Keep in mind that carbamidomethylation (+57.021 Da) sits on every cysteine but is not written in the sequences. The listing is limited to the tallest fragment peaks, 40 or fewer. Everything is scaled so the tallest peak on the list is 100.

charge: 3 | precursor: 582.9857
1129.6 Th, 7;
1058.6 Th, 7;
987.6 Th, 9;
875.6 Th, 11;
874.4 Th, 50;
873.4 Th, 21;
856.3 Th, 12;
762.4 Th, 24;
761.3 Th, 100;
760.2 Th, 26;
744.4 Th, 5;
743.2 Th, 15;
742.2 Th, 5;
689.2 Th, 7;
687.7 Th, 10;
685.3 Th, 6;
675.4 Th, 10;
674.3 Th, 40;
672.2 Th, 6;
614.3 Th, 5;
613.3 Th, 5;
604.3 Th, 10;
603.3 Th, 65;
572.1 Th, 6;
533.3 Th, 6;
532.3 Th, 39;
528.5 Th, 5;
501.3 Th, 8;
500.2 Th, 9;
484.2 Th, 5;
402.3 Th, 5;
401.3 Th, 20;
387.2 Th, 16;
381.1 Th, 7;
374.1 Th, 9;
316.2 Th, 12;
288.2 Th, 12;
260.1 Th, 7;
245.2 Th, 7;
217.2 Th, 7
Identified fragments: 288.2 y2 +LR; 401.3 y3 +L; 532.3 y4 +M; 603.3 y5 +A; 674.3 y6 +A; 761.3 y7 +S; 874.4 y8 +L; 987.6 y9 +I; 1058.6 y10 +A; 1129.6 y11 +A; 687.7 y13(2+) +PF; 260.1 b3 +GMA; 374.1 b4 +N; 689.2 b7 +PFA; 760.2 b8 +A; 873.4 b9 +I; 672.2 b7-NH3; 742.2 b8-H2O; 743.2 b8-NH3 or y7-H2O; 856.3 b9-NH3 or y8-H2O; 402.3 y3+i; 533.3 y4+i; 604.3 y5+i; 675.4 y6+i; 762.4 y7+i; 875.6 y8+i
Plausible peptides:
1. GMANPFAAILSAAMLLR: secure
Mods: none | Molecular formula: C78H131N21O20S2 | Calculated monoisotopic mass: 1745.9321 Da | Organism: Bacillus subtilis | Residues whose order the peaks leave open: G1-A3, P5-F6, L16-R17

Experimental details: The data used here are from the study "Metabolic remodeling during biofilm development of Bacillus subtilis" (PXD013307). Source species: Bacillus subtilis subsp. subtilis NCIB 3610 = ATCC 6051 = DSM 10. Recorded for this sample: strain: NCIB 3610; material: pellicle biofilm cells; time: 28 h. Protease: trypsin. These are HCD spectra. Expect fragment mass errors of up to 0.5 m/z.